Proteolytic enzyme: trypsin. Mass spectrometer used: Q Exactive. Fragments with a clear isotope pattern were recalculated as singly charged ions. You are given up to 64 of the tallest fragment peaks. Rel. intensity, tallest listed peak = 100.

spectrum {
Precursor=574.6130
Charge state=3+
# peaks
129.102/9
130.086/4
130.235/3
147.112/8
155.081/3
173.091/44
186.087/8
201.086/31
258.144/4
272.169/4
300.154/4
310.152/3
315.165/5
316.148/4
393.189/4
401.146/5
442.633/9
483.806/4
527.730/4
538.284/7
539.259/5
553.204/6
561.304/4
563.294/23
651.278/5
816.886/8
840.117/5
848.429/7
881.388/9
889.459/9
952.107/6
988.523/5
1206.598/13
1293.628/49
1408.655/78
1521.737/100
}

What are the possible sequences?
AELDSMSVQKEEVEK [0.99]

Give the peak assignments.
  129.102 y1-H2O
  130.086 y1-NH3
  147.112 y1
  173.091 a2
  201.086 b2
  258.144 y2-H2O
  315.165 int(SVQ)
  316.148 int(LDS)
  538.284 y9^2+
  816.886 y14-H2O^2+
  889.459 y7
  988.523 y8
  1206.598 y10
  1293.628 y11
  1408.655 y12
  1521.737 y13

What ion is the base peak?
Identity of m/z 1521.737: y13 - the last 13 residues (LDSMSVQKEEVEK), charge 1+.